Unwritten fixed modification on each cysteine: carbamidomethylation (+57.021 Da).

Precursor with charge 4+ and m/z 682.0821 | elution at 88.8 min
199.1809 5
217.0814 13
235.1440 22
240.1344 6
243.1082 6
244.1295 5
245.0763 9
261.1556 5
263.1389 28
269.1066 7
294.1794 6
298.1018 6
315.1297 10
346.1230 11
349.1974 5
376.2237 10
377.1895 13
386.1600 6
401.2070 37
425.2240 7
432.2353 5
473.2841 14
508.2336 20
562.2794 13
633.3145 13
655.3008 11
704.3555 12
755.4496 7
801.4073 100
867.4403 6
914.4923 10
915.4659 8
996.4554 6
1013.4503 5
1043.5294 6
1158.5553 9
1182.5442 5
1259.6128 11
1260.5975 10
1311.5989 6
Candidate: SVGQEAVQIHGGM(ox)GVTDELPAAHMFK (confidence 90%)
Molecular formula: C117H185N33O38S2
Precursor mass error: -0.2 ppm
Backbone bonds with an ion: 11 of 25
From protein: Acyl-CoA dehydrogenase (Rmet_0945, Q1LPU5)
Explained peaks:
ion	m/z
internal-TD	217.08
internal-PAA	240.13
b3	244.13
internal-DE	245.08
internal-HM	269.11
y2	294.18
internal-GQE	315.13
internal-TDE	346.12
y7^2	401.21
y3	425.22
internal-PAAHM	508.23
y4	562.28
y5	633.31
internal-PAAHMF	655.30
y6	704.36
y7	801.41
y8	914.49
y9	1043.53
y10	1158.56
y11	1259.61

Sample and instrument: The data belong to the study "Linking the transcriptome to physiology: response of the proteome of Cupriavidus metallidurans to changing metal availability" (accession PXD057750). The origin of the sample is Cupriavidus metallidurans CH34. Sample details: medium: Tris-buffered mineral salt medium with sodium gluconate. Digestion protease: trypsin. Note that the data were acquired on Orbitrap Exploris 480 with HCD fragmentation.